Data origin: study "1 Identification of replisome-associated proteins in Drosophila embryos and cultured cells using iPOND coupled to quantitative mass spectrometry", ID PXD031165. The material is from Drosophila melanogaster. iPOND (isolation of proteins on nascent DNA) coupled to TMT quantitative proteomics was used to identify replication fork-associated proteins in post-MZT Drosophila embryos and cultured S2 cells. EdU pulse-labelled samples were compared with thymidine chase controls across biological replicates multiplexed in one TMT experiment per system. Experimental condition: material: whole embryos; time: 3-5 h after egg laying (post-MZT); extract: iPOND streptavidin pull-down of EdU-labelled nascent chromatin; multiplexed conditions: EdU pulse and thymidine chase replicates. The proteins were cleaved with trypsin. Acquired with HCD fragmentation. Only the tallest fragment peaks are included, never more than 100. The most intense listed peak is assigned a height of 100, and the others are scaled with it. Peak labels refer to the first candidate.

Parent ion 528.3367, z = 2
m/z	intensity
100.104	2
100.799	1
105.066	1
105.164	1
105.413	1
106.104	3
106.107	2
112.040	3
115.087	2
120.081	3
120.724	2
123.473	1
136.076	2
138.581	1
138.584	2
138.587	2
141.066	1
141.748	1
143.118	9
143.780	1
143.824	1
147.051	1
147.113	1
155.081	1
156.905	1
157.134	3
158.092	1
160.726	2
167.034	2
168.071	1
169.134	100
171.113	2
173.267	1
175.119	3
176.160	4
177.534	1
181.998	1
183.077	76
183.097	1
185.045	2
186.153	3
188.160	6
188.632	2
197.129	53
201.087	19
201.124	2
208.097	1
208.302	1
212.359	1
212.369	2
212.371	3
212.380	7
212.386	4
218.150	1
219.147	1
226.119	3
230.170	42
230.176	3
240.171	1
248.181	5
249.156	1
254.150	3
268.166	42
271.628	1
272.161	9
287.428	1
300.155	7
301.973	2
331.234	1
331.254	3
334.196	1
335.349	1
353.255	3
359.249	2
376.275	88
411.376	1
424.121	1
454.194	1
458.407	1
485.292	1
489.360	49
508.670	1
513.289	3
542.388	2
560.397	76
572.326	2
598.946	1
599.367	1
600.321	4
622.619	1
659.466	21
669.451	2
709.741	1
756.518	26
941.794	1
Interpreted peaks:
376.28	y(1) +K[TMT6plex]
489.36	y(2) +I
560.40	y(3) +A
659.47	y(4) +V
756.52	y(5) +P
201.09	b(2) +[Acetyl]-SA
300.16	b(3) +V
359.25	y(1)-NH3
542.39	y(3)-H2O
183.08	b(2)-H2O
272.16	a(3)
143.12	int AV-CO
169.13	int VP-CO
171.11	int AV
197.13	int VP
268.17	int AVP
230.17	intact tag
ID: [Acetyl]-SAVPVAIK[TMT6plex]
Estimated confidence: 99%
Competing matches: none
Modifications: acetylation on the N-terminus and a TMT 6/10/11-plex tag on K8; Elemental formula: C46[13C]4H87N10[15N]O13; Monoisotopic mass: 1054.6589 Da; Intensity explained: 80%; Cleavages seen: 6 of 7; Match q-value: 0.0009; Precursor neutral mass: 1054.659 Da; Residues whose order the peaks leave open: S1-A2